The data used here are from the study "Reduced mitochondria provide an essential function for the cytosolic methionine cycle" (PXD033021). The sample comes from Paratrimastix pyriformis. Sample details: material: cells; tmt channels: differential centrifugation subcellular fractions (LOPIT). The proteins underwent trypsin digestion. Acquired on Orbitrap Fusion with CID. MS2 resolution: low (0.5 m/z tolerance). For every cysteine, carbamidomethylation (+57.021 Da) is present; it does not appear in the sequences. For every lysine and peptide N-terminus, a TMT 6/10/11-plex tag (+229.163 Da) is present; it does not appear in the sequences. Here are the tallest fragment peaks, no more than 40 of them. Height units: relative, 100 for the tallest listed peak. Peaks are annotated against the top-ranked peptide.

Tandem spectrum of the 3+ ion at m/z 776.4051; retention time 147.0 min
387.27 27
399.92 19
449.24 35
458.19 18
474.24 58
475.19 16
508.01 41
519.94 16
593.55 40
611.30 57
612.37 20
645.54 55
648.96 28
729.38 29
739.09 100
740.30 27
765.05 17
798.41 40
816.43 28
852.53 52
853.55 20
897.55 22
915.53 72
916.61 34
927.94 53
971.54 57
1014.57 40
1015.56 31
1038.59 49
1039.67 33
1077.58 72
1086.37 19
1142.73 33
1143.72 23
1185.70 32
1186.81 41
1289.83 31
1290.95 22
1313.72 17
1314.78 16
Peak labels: 387.27 y3 | 474.24 y4 | 611.30 y5 | 852.53 y7 | 1038.59 y8 | 519.94 y8 2+ | 1185.70 y9 | 593.55 y9 2+ | 1313.72 y10 | 729.38 b4 | 816.43 b5 | 915.53 b6 | 1014.57 b7 | 1142.73 b8 | 1289.83 b9 | 645.54 b9 2+ | 927.94 b13 2+ | 798.41 b5-H2O | 897.55 b6-H2O | 475.19 y4 isotope | 612.37 y5 isotope | 853.55 y7 isotope | 916.61 b6 isotope | 1015.56 b7 isotope | 1039.67 y8 isotope | 1143.72 b8 isotope | 1290.95 b9 isotope | 1314.78 y10 isotope
Candidate peptides: {"QELESVVQFWIQHSPDR": "secure, 99%"}
PTMs: only the fixed ones; Chemical formula: C102[13C]4H160N27[15N]O31; Monoisotopic mass: 2326.1909 Da; Precursor mass error: +1.1 ppm; Bond coverage: 10 of 16; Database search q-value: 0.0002; Protein match: N-acylglucosamine 2-epimerase (PAPYR_3440, A0ABQ8UMJ9); Species: Paratrimastix pyriformis; Precursor neutral mass: 2326.193 Da